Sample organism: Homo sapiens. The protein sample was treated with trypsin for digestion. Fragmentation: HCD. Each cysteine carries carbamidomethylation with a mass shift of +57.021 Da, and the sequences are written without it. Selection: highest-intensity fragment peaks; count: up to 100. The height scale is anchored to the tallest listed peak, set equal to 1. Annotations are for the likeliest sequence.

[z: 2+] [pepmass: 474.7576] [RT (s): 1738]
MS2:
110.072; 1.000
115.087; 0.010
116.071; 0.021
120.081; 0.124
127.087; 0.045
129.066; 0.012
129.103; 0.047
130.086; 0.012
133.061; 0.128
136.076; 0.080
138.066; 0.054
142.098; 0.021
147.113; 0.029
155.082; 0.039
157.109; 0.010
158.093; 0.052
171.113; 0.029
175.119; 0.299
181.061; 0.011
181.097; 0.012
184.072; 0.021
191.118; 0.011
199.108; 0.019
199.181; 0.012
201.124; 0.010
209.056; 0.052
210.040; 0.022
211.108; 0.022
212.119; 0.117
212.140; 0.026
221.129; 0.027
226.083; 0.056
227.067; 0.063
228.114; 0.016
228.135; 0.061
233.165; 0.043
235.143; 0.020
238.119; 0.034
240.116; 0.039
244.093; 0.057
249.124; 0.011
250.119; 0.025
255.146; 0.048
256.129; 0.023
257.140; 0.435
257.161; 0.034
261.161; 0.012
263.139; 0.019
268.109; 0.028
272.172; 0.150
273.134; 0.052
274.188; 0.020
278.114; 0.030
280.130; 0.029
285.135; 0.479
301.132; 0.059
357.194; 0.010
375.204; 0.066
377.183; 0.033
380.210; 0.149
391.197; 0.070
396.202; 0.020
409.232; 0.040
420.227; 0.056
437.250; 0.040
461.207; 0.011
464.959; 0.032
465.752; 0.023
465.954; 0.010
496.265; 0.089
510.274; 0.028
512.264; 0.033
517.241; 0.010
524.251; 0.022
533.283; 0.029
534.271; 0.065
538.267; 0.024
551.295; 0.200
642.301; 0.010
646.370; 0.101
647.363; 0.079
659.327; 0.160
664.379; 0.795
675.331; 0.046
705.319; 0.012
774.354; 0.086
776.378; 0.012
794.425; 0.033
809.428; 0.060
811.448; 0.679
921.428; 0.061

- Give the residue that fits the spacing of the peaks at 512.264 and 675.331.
  Difference 163.067, in line with tyrosine (Y) (residue mass 163.063).

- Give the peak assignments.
  y1 = 175.119; y2 = 274.188; y3 = 437.250; y4 = 551.295; y5 = 664.379; y6 = 811.448; b2 = 285.135; b4 = 512.264; b5 = 675.331; y1-H2O = 157.109; y1-NH3 = 158.093; y2-NH3 = 257.161; y3-NH3 = 420.227; y4-H2O = 533.283; y4-NH3 = 534.271; y6-NH3 = 794.425; b3-H2O = 380.210; a2 = 257.140; parent-H2O^2 = 465.752; internal IN = 228.135; internal FI-CO = 233.165; internal YV-CO = 235.143; internal NY-CO = 250.119; internal FI = 261.161; internal YV = 263.139; internal NY = 278.114; internal FIN = 375.204; internal NYV = 377.183; internal INY = 391.197; internal FINY = 538.267; imm. H = 110.072; imm. F = 120.081; imm. Y = 136.076

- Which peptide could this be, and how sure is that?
  - HFINYVR (prob. 99%)
Apparently also in the isolation window: DQGPTFDYSHPR [z=3] - b2 = 244.093; y2 = 272.172; y3 = 409.232; y4 = 496.265; y5 = 659.327; y6 = 774.354; y7 = 921.428